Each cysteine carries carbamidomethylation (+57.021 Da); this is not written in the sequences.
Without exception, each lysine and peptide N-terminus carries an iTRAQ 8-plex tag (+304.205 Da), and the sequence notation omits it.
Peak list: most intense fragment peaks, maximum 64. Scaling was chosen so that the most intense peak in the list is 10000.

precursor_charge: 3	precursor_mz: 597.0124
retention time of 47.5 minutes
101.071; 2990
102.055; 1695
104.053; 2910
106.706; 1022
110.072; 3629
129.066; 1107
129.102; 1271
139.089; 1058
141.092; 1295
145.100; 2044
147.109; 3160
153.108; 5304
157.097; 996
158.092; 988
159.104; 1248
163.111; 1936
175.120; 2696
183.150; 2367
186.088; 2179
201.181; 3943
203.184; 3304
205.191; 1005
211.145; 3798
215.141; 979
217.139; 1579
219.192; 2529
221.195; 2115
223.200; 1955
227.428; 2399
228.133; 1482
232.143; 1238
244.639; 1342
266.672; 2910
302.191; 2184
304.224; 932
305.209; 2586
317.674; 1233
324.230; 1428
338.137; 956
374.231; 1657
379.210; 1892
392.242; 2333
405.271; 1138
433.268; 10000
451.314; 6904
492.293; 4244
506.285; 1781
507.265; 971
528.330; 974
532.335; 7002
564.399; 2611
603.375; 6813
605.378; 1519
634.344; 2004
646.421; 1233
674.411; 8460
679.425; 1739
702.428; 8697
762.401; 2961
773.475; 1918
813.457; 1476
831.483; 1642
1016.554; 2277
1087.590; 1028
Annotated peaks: 175.120 -> y1 +R | 232.143 -> y2 +G | 379.210 -> y3 +F | 492.293 -> y4 +L | 605.378 -> y5 +L | 702.428 -> y6 +P | 831.483 -> y7 +E | 1016.554 -> y9 +GQ | 433.268 -> b1 +Q | 532.335 -> b2 +V | 603.375 -> b3 +A | 674.411 -> b4 +A | 773.475 -> b5 +V | 1087.590 -> b8 +GQE | 158.092 -> y1-NH3 | 813.457 -> y7-H2O | 405.271 -> a1 | 646.421 -> a4 | 228.133 -> int(AVG) | 324.230 -> int(PLL) | 101.071 -> imm Q | 102.055 -> imm E
Leading candidate: QVAAVGQEPLLFGR [99%]
Modifications: only the fixed ones | Calculated monoisotopic mass: 1788.0201 Da | Matched intensity: 44% | Bonds covered: 12 of 13 | Precursor neutral mass: 1788.015 Da

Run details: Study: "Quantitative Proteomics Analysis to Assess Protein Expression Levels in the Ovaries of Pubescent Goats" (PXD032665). This sample is of Capra hircus origin. Sample conditions: strain: Anhui white goat; material: ovary; itraq mix: prepubertal and pubertal ovaries. Digestion enzyme: trypsin. Instrument | Q Exactive HF.